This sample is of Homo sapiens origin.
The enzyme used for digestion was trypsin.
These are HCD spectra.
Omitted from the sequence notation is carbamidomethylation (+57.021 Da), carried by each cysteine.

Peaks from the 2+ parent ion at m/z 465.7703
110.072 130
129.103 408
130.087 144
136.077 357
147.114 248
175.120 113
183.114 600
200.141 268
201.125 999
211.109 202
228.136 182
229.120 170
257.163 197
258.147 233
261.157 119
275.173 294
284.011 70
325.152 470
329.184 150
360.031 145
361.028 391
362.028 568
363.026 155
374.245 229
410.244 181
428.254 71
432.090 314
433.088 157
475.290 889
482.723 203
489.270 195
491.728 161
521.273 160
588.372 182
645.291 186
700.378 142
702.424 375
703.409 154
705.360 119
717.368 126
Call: Q[Deamidated]VNITVQK - 0.95
Modifications: deamidation on Q1
Explained intensity: 55%
Taxon: Homo sapiens
Neutral mass: 929.526 Da
Ion assignments:
mz,ion
129.103,y1-H2O
130.087,y1-NH3
147.114,y1
200.141,internal-NI-CO
201.125,a2
211.109,b2-H2O
228.136,internal-NI
229.120,b2
257.163,y2-H2O
258.147,y2-NH3
275.173,y2
325.152,b3-H2O
329.184,internal-NIT
374.245,y3
428.254,internal-VNIT
475.290,y4
588.372,y5
702.424,y6